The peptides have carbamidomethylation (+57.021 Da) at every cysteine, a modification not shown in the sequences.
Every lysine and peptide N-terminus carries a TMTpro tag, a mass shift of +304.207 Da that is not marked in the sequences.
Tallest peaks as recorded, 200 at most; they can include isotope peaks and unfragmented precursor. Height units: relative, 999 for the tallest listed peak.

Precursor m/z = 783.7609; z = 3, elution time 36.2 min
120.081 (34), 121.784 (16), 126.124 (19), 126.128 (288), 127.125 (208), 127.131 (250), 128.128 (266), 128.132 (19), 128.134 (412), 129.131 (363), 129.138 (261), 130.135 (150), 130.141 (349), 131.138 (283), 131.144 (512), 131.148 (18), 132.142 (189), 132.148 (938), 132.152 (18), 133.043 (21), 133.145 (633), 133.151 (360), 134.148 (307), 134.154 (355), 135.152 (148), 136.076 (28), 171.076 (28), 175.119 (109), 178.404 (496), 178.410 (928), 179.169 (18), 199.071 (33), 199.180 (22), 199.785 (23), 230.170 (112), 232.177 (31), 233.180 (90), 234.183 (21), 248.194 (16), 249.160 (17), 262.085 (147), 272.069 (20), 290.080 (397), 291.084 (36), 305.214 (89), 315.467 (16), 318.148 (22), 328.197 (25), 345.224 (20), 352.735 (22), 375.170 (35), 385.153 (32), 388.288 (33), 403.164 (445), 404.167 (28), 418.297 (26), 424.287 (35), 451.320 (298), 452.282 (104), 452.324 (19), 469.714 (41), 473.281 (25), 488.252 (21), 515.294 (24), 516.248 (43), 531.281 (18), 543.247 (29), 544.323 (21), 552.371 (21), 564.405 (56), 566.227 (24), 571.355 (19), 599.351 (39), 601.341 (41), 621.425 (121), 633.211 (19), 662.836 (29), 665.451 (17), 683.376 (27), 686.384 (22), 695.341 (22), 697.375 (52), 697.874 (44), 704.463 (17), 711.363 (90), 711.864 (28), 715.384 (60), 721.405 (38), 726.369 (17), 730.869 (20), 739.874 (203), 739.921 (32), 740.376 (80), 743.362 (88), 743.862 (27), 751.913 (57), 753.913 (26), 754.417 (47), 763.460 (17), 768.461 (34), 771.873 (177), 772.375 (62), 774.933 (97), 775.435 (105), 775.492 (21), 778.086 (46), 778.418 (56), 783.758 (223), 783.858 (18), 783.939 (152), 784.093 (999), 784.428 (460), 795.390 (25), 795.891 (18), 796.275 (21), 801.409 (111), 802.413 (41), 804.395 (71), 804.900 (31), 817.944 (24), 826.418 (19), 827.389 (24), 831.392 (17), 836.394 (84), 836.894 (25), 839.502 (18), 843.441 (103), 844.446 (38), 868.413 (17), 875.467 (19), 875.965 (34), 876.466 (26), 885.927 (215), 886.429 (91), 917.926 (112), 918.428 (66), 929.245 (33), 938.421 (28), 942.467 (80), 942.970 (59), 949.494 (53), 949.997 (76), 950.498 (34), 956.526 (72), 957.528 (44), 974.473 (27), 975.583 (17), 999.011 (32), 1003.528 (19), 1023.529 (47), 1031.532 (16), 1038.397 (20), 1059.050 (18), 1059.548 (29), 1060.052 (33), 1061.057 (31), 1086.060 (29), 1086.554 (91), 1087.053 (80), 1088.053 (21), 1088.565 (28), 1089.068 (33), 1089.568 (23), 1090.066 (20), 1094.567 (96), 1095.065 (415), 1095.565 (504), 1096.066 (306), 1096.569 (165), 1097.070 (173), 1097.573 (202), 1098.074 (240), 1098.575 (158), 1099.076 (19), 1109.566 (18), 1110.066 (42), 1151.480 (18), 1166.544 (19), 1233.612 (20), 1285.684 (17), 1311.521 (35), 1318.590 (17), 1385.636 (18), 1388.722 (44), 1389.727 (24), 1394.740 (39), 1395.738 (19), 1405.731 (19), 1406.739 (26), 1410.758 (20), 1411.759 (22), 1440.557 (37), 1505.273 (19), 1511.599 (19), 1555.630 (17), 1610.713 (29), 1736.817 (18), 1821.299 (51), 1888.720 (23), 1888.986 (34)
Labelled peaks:
y1 +R: 175.119
y3 +GI: 345.224
y4 +Q: 473.281
y5 +A: 544.323
y6 +G: 601.341
y7 +N: 715.384
y8 +Q: 843.441
y9 +I: 956.526
y11^2+ +CK: 774.933
y13^2+ +SD: 875.965
y14^2+ +F: 949.494
b1 +F: 452.282
b2 +F: 599.351
b3 +S: 686.384
b4 +D: 801.409
b6^2+ +CK: 697.375
b7^2+ +I: 753.913
b8^2+ +Q: 817.944
b13^2+: 1031.532
y3-NH3: 328.197
y8-NH3: 826.418
a1: 424.287
a2: 571.355
parent-NH3^3+: 778.086
parent^3+: 783.758
immonium F: 120.081
immonium C(cam): 133.043
whole tag: 305.214
reporter: 126.124
reporter: 126.128
reporter: 127.125
reporter: 127.131
reporter: 128.128
reporter: 128.132
reporter: 128.134
reporter: 129.131
reporter: 129.138
reporter: 130.135
reporter: 130.141
reporter: 131.138
reporter: 131.144
reporter: 131.148
reporter: 132.142
reporter: 132.148
reporter: 132.152
reporter: 133.145
reporter: 133.151
reporter: 134.148
reporter: 134.154
reporter: 135.152
b6^2+ iso1: 697.874
b7^2+ iso1: 754.417
y11^2+ iso1: 775.435
parent-NH3^3+ iso1: 778.418
b4 iso1: 802.413
y8 iso1: 844.446
y13^2+ iso1: 876.466
y14^2+ iso1: 949.997
y14^2+ iso2: 950.498
y9 iso1: 957.528
Best match: FFSDCKIQNGAQGIR
Match probability: 0.90
Mods: only the fixed ones
Precursor error: +2.2 ppm
From protein: Heterogeneous nuclear ribonucleoprotein H (HNRNPH1, P31943)
Position in protein: 30-44
Species: Homo sapiens
Precursor neutral mass: 2348.261 Da

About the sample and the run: Species: Homo sapiens. Digestion protease: trypsin. The instrument was Orbitrap Fusion Lumos, and the fragmentation method was HCD.